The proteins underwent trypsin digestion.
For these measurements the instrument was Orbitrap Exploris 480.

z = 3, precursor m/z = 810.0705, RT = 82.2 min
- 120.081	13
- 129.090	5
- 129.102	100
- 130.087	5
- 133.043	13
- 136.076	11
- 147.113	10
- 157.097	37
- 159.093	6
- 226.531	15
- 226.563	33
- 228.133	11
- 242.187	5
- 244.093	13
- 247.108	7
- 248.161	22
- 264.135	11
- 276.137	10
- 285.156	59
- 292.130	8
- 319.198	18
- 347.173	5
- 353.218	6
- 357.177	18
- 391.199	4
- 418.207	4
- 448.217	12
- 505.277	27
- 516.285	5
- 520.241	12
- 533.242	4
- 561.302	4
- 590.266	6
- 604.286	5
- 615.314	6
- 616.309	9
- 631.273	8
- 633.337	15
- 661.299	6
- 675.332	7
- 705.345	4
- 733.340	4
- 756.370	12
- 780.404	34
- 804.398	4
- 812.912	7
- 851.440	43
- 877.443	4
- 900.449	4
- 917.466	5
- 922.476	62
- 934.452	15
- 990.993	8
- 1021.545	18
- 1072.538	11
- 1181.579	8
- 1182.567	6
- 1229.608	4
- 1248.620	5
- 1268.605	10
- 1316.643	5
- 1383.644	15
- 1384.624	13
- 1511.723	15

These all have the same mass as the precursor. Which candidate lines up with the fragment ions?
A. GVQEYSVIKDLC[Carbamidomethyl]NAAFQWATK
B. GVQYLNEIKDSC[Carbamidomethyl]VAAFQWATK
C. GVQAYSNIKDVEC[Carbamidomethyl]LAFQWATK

Result: B, GVQYLNEIKDSC[Carbamidomethyl]VAAFQWATK. b and y ion matches: 11 for A, 25 for B and 10 for C.

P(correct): 99%
Fragment annotation: 120.081 [immonium F] | 129.102 [a2] | 130.087 [y1-NH3] | 133.043 [immonium C(cam)] | 136.076 [immonium Y] | 147.113 [y1] | 157.097 [b2] | 159.093 [immonium W] | 228.133 [internal VQ] | 242.187 [internal IK] | 244.093 [internal NE] | 248.161 [y2] | 264.135 [internal QY-CO] | 276.137 [internal FQ] | 285.156 [b3] | 292.130 [internal QY] | 319.198 [y3] | 347.173 [internal AFQ] | 357.177 [internal LNE] | 391.199 [internal VQY] | 418.207 [internal AAFQ] | 448.217 [b4] | 505.277 [y4] | 520.241 [internal YLNE] | 561.302 [b5] | 615.314 [y5-H2O] | 616.309 [y5-NH3] | 633.337 [y5] | 756.370 [y13++] | 780.404 [y6] | 804.398 [b7] | 812.912 [y14++] | 851.440 [y7] | 877.443 [y15++] | 900.449 [b8-NH3] | 917.466 [b8] | 922.476 [y8] | 934.452 [y16++] | 990.993 [y17++] | 1021.545 [y9] | 1072.538 [y18++] | 1181.579 [y10] | 1229.608 [b11-H2O] | 1268.605 [y11] | 1383.644 [y12] | 1511.723 [y13]